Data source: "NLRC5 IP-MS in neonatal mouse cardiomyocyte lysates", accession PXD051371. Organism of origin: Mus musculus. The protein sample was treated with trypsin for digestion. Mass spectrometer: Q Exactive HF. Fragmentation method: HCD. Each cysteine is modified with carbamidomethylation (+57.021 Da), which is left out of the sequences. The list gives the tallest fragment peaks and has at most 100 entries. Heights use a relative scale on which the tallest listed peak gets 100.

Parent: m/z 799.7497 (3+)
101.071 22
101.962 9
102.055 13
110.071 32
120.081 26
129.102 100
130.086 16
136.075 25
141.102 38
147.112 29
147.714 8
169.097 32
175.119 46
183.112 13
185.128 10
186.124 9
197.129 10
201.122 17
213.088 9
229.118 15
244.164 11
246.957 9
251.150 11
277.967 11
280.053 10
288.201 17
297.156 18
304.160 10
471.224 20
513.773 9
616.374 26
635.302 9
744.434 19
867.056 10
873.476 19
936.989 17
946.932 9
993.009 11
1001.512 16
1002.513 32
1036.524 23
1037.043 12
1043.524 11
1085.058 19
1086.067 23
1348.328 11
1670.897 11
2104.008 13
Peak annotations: {"y_1": 175.119, "y_2": 288.201, "y_6": 616.374, "y_7": 744.434, "y_8": 873.476, "y_9": 1002.513, "y_17²⁺": 936.989, "y_19²⁺": 1036.524, "y_20²⁺": 1085.058, "b_2": 229.118, "a_2": 201.122, "internal-PAQ": 297.156, "Q immonium": 101.071, "E immonium": 102.055}
Assignment: LDPAQSASRENLLEEQGSIALR
Match confidence: probable
Chemical formula: C100H169N31O37
Calculated mass: 2396.2296 Da
Precursor error: -1.0 ppm
Cleavages seen: 9 of 21
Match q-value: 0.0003
Organism: Mus musculus
Stretches of unproven order: L1-D2, A4-Q5, S6-L13, G17-A20